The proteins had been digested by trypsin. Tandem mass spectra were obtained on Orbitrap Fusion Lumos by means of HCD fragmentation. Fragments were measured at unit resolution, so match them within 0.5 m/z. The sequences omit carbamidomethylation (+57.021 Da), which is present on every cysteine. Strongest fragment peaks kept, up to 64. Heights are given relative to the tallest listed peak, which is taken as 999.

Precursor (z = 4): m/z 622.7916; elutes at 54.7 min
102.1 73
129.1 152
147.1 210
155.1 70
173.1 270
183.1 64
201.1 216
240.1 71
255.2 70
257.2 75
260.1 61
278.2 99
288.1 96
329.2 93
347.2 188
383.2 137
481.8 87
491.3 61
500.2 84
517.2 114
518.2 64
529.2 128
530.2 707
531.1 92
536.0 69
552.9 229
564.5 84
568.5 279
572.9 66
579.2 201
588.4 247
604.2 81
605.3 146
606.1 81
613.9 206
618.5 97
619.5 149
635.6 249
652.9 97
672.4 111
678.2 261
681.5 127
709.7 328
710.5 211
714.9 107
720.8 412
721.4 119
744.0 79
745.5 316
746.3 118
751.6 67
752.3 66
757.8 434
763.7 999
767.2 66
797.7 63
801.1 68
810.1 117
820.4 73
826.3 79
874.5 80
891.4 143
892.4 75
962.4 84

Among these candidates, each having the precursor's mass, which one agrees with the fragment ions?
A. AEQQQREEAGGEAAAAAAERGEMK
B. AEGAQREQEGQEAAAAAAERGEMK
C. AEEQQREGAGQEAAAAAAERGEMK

The answer is A, AEQQQREEAGGEAAAAAAERGEMK. Series b and y, matched ions: 24 for A, 20 for B and 16 for C.

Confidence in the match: confident, 99%
Peak labels:
y_1-H2O	129.1
y_1	147.1
a_2	173.1
b_2-H2O	183.1
b_2	201.1
y_2-H2O	260.1
y_2	278.2
b_3	329.2
y_9++	481.8
b_8++	500.2
y_10++	517.2
b_9++	536.0
y_11++	552.9
b_10++	564.5
y_12++	588.4
precursor-H2O++++	618.5
y_19+++	635.6
y_13++	652.9
y_20+++	678.2
y_14++	681.5
y_15++	709.7
y_21+++	720.8
y_16++	745.5
y_22+++ or b_15++	763.7
y_17++	810.1
y_7	820.4
y_18++	874.5
y_8	891.4
y_8 13C	892.4
y_9	962.4